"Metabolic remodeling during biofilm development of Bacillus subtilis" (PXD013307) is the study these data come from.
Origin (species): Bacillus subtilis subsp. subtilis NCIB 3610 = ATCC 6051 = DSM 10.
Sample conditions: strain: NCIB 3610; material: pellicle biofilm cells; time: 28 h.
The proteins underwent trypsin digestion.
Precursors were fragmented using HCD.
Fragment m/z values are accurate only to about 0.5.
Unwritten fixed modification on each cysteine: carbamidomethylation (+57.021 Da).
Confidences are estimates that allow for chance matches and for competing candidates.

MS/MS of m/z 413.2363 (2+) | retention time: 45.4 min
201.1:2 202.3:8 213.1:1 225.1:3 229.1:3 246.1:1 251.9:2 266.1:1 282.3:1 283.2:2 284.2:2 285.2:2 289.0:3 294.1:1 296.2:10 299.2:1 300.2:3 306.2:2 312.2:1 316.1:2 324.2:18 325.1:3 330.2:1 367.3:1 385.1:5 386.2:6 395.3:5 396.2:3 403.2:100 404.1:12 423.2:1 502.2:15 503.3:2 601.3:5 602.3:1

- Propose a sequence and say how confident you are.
  (-17.03)-QLVVPMR
P(correct): 99%

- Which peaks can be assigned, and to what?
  {"225.1": "b2", "289.0": "y2-NH3", "296.2": "a3", "324.2": "b3", "385.1": "y3-H2O", "386.2": "y3-NH3", "395.3": "a4", "403.2": "y3", "404.1": "y3 isotope", "502.2": "y4", "601.3": "y5", "602.3": "y5 isotope"}